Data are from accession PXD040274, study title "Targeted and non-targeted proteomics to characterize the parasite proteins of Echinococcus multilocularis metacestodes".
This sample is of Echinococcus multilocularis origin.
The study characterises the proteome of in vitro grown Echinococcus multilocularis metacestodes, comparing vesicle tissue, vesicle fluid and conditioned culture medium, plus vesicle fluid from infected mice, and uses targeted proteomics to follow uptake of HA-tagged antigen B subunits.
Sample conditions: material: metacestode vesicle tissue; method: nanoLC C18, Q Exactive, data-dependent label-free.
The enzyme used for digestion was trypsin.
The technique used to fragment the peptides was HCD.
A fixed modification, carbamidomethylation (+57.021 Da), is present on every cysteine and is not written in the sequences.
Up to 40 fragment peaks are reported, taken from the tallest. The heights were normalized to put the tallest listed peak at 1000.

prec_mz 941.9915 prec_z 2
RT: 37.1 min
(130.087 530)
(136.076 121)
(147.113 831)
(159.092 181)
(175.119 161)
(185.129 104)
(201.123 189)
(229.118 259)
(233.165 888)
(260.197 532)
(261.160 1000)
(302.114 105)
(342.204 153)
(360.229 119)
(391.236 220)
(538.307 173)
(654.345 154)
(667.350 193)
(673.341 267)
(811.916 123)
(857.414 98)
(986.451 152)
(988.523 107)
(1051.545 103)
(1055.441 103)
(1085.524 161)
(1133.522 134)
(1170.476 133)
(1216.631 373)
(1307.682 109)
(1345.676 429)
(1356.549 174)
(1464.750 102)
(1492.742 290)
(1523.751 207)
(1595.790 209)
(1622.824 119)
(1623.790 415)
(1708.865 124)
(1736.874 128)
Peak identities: 130.087 is y(1)-NH3 | 147.113 is y(1) | 201.123 is internal VT | 229.118 is internal ID | 233.165 is a(2) | 260.197 is y(2) | 261.160 is b(2) | 360.229 is b(3) | 391.236 is y(3) | 538.307 is y(4) | 654.345 is y(10)^2+ | 667.350 is y(5) | 673.341 is b(11)^2+ | 811.916 is y(13)^2+ | 988.523 is b(8) | 1216.631 is b(10) | 1307.682 is y(10) | 1345.676 is b(11) | 1464.750 is a(12) | 1492.742 is b(12) | 1523.751 is y(12) | 1595.790 is a(13) | 1622.824 is y(13) | 1623.790 is b(13) | 1708.865 is a(14) | 1736.874 is b(14)
Interpretation: FLVTDQQRIDEFMIK
Est. probability: 0.99
Chemical formula: C85H135N21O25S
Error: +1.4 ppm
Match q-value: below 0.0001
From protein: Enolase (EmuJ_000514200, A0A068Y6F2)
Species: Echinococcus multilocularis
Precursor neutral mass: 1881.968 Da
Order taken from the database: F1-L2, T4-D5, Q6-R8, I9-D10